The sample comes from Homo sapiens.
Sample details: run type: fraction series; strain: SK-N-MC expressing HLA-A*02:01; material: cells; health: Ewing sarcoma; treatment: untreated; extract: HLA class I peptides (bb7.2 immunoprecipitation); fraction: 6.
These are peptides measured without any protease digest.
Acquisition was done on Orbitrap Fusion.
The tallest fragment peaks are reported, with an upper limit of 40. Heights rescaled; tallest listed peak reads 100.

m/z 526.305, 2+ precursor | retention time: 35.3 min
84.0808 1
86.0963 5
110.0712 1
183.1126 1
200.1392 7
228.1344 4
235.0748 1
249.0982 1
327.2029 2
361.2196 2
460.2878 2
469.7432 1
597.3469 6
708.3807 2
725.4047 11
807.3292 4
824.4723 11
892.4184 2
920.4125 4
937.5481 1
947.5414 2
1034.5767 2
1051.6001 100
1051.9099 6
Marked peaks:
imm. L/I: 86.0963
imm. H: 110.0712
a2: 200.1392
b2: 228.1344
b3: 327.2029
y3: 361.2196
y4: 460.2878
y5: 597.3469
y6-NH3: 708.3807
y6: 725.4047
y7: 824.4723
parent: 1051.6001
Putative peptide: NLVQHVRSV, very strong
Mods: none; Matched intensity: 86%; Bonds covered: 5 of 8; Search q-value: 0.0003; Protein match: Zinc finger homeobox protein 4 (ZFHX4, Q86UP3)